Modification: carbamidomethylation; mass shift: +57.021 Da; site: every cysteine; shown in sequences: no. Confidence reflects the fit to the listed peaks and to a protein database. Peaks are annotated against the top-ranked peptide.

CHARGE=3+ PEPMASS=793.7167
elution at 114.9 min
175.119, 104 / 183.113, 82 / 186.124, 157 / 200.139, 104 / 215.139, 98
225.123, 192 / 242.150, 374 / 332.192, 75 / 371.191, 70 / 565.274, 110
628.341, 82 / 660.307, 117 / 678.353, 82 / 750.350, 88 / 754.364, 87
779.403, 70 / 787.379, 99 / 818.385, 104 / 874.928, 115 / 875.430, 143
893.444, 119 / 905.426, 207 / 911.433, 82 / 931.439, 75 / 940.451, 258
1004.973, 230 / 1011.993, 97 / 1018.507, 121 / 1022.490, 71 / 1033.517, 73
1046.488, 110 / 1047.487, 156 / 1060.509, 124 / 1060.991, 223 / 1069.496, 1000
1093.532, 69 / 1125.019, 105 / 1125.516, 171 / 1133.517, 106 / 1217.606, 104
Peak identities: y1 = 175.119 | int(TL) = 215.139 | b2-NH3 = 225.123 | b2 = 242.150 | b3 = 371.191 | y4 = 565.274 | y5 = 678.353 | y12 2+ = 754.364 | y6 = 779.403 | y13 2+ = 818.385 | y14 2+ = 874.928 | y7-H2O = 875.430 | y7 = 893.444 | y15-H2O 2+ = 931.439 | y15 2+ = 940.451 | y16 2+ = 1004.973 | y8 = 1022.490 | y17-NH3 2+ = 1060.991 | y17 2+ = 1069.496 | y9 = 1093.532 | y18-NH3 2+ = 1125.019 | y18-NH3 2+ M+1 = 1125.516 | y18 2+ = 1133.517
Match: LQEEMLQREEAENTLQS[+27.9949]FR, probability 85%
Modified residues: formylation on S17
Formula: C99H159N29O37S
Mass error: +4.6 ppm
Protein match: Vimentin (VIM, P08670)
Organism: Homo sapiens
Neutral mass: 2378.128 Da
Residues whose order the peaks leave open: R8-E10, Q16-F18

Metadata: Sample organism: Homo sapiens. Proteolysis was carried out with trypsin. Mass spectrometer: Q Exactive Plus. Fragmentation method: HCD.